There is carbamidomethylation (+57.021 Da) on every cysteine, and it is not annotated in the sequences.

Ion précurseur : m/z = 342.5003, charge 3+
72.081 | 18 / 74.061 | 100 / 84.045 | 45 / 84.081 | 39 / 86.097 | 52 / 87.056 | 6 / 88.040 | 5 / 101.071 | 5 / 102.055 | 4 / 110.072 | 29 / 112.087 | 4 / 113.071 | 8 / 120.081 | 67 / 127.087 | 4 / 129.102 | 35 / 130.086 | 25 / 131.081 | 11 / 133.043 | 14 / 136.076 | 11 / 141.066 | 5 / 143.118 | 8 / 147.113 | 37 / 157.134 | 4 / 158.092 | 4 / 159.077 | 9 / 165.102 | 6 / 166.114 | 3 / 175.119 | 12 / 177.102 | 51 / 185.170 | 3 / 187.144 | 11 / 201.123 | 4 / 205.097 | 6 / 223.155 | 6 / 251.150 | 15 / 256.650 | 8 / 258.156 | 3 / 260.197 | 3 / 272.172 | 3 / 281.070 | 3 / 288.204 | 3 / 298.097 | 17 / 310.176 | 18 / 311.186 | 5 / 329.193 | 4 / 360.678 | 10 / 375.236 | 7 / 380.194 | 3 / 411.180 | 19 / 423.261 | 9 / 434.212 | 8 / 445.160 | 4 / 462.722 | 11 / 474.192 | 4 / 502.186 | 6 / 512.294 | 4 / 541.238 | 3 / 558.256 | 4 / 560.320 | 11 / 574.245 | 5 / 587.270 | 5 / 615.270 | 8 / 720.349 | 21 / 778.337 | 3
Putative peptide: TGFCHLYK, probability 0.99
PTMs: only the fixed ones
Chemical formula: C47H68N12O12S
Calculated monoisotopic mass: 1024.4800 Da
Share of listed intensity explained: 74%
Backbone bonds with an ion: 7 of 7
Protein: Dipeptidyl peptidase 9 (DPP9, Q86TI2)
Order not shown by the fragments: none
Peak assignments:
74.061	y1 2+
84.081	imm. K-NH3
86.097	imm. L/I
110.072	imm. H
120.081	imm. F
129.102	y1-H2O
130.086	y1-NH3
131.081	a2
133.043	imm. C(cam)
136.076	imm. Y
141.066	b2-H2O
147.113	y1
159.077	b2
177.102	int. GF-CO
205.097	int. GF
223.155	int. HL-CO
251.150	int. HL
298.097	int. CH
310.176	y2
360.678	y5 2+
411.180	int. CHL
423.261	y3
434.212	y6 2+
462.722	y7 2+
502.186	int. GFCH
560.320	y4
574.245	int. CHLY
720.349	y5

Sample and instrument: Source species: Homo sapiens. Sample conditions: material: high-grade serous ovarian tumour tissue; clinical group: high-grade serous ovarian cancer. Enzyme used for proteolysis: trypsin. The peptide ions were fragmented by HCD.